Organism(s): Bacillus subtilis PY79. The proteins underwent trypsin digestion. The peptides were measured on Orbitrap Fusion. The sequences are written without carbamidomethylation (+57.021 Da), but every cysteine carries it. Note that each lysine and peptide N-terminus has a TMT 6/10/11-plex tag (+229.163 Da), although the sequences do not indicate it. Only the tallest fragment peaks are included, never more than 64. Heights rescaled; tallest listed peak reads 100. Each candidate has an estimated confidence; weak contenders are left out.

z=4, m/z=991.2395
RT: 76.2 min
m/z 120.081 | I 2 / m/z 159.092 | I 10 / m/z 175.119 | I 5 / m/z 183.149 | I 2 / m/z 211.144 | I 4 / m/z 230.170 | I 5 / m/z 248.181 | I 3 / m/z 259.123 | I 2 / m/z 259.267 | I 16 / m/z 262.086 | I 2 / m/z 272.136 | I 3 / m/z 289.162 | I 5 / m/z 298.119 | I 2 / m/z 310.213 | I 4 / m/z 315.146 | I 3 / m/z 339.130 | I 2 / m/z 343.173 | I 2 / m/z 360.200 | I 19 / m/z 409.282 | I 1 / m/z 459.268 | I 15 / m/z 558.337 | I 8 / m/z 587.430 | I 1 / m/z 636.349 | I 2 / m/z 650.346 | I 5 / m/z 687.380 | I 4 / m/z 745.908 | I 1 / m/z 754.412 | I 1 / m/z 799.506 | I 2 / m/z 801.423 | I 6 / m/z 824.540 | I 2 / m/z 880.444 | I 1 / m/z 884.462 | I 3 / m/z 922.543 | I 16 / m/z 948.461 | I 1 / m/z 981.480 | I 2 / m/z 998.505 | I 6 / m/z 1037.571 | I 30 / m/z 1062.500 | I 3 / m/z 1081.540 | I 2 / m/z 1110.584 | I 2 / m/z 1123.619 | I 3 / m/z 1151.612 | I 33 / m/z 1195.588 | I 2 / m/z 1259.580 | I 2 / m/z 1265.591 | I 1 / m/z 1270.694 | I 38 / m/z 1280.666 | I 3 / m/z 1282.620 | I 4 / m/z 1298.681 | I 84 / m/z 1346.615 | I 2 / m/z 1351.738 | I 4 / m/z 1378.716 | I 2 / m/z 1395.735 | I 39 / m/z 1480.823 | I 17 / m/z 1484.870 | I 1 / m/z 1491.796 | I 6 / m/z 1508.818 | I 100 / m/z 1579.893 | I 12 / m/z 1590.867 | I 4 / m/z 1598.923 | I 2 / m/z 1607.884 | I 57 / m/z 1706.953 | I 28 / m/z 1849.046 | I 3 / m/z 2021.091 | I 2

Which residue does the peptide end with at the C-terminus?
It is arginine (R).

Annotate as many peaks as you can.
120.081 is imm(F); 159.092 is imm(W); 175.119 is y1; 183.149 is PL-CO internal; 211.144 is PL internal; 230.170 is cleaved tag; 262.086 is NM[Oxidation] internal; 272.136 is y2-NH3; 289.162 is y2; 310.213 is PLV internal; 315.146 is WQ internal; 343.173 is y3-NH3; 360.200 is y3; 409.282 is PLVV internal; 459.268 is y4; 558.337 is y5; 687.380 is y6; 745.908 is b9-H2O++; 801.423 is y7; 884.462 is y8-CH4SO; 922.543 is b4; 948.461 is y8; 998.505 is y9-CH4SO; 1037.571 is b5; 1062.500 is y9; 1123.619 is a6; 1151.612 is b6; 1259.580 is y11-CH4SO; 1270.694 is a7; 1280.666 is b7-H2O; 1298.681 is b7; 1346.615 is y12-CH4SO; 1378.716 is b8-NH3; 1395.735 is b8; 1480.823 is a9; 1491.796 is b9-NH3; 1508.818 is b9; 1579.893 is a10; 1590.867 is b10-NH3; 1607.884 is b10; 1706.953 is b11; 2021.091 is b13

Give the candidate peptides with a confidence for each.
* GKYDDNFPLVVWQTGSGTQSNM[Oxidation]NM[Oxidation]NEVVANR 99%

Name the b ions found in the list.
b4, b5, b6, b7, b8, b9, b10, b11 and b13.

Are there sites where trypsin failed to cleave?
The count is 1, after K2.

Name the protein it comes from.
Fumarate hydratase class II (fumC, P07343), residues 82 to 112.